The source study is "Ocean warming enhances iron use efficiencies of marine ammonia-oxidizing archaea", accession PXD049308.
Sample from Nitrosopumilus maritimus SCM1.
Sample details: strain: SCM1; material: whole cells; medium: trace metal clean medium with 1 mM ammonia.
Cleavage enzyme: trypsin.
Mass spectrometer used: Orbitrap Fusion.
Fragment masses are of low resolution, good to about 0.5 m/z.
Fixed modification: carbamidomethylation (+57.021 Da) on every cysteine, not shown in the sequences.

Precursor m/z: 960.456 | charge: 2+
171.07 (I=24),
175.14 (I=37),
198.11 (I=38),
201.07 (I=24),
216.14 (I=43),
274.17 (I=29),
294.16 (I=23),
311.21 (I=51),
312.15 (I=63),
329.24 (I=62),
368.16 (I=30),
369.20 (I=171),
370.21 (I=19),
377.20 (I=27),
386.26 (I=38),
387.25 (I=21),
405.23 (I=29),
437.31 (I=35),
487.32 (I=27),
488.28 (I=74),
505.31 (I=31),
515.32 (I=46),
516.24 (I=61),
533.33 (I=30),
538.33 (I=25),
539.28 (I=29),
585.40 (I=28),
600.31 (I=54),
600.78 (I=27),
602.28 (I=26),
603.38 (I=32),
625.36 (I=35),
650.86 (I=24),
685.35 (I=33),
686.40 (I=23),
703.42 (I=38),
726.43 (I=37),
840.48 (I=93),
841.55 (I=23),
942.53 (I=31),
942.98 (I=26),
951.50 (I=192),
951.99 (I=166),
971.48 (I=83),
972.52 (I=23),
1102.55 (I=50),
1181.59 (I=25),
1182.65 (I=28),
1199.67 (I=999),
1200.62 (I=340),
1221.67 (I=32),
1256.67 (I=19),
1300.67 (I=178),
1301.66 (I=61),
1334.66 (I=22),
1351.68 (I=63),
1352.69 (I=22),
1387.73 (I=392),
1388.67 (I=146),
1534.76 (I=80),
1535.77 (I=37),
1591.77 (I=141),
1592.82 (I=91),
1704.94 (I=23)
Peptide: QSLGFSTPMMNTSTYVR
Confidence: almost certain
Mods: none
Molecular formula: C82H130N22O27S2
Monoisotopic mass: 1918.8917 Da
Explained intensity: 84%
Cleavages seen: 15 of 16
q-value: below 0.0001
Protein match: DNA-directed RNA polymerase subunit beta (Nmar_0347, A9A459)
Position in protein: 668-684
Neutral mass: 1918.897 Da
Order not shown by the fragments: Q1-S2
Identified fragments: 175.14 y1; 198.11 b2-H2O; 216.14 b2; 274.17 y2; 311.21 b3-H2O; 312.15 b3-NH3; 329.24 b3; 368.16 b4-H2O; 369.20 b4-NH3; 370.21 b4-NH3 iso1; 386.26 b4; 437.31 y3; 505.31 a5; 515.32 b5-H2O; 516.24 b5-NH3; 533.33 b5; 538.33 y4; 600.31 y10++; 602.28 b6-H2O; 603.38 b6-NH3; 625.36 y5; 650.86 y11++; 703.42 b7-H2O; 726.43 y6; 840.48 y7; 841.55 y7 iso1; 951.50 precursor-H2O++; 971.48 y8; 972.52 y8 iso1; 1102.55 y9; 1181.59 y10-H2O; 1182.65 y10-NH3; 1199.67 y10; 1200.62 y10 iso1; 1300.67 y11; 1301.66 y11 iso1; 1387.73 y12; 1388.67 y12 iso1; 1534.76 y13; 1535.77 y13 iso1; 1591.77 y14; 1592.82 y14 iso1; 1704.94 y15